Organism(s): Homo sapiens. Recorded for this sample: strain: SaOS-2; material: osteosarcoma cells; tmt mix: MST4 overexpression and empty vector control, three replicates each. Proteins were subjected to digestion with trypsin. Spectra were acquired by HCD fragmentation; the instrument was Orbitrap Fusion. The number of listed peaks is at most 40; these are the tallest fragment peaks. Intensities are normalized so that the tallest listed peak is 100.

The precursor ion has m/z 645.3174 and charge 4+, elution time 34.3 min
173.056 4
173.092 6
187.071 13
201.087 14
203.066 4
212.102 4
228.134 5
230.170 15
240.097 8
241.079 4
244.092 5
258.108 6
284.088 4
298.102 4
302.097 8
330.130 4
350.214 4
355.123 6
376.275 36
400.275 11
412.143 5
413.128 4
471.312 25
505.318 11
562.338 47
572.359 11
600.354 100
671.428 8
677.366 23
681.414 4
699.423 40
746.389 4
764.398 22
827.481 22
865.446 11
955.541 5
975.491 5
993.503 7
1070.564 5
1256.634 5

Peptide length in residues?
Length: 21 residues.

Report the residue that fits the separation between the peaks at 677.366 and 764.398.
Subtraction gives 87.032, which matches the residue mass of serine (S) (87.032).

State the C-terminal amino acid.
Lysine [K].

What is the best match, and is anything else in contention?
[TMT6plex]-GLAEVQQDGEAEEGATSDGEK[TMT6plex]
Chance of being right: 99%

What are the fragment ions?
b4 = 600.354, y3 = 562.338, b5 = 699.423, y1 = 376.275, b3 = 471.312, y4 = 677.366, b6 = 827.481, y5 = 764.398, intact tag = 230.170, int. AE = 201.087, int. GE = 187.071, y2 = 505.318, a4 = 572.359, y6 = 865.446, b2 = 400.275, int. DGE = 302.097, int. GEA-H2O = 240.097, a5 = 671.428, y8 = 993.503, int. GEA = 258.108, int. AT = 173.092, b7 = 955.541, int. VQ = 228.134, int. QD = 244.092, y8-H2O = 975.491, b8 = 1070.564, b10 = 1256.634, y5-H2O = 746.389, int. DG = 173.056, int. SD = 203.066, b5-H2O = 681.414, int. DGE-H2O = 284.088, int. EAE = 330.130

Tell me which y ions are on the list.
y1, y2, y3, y4, y5, y6 and y8.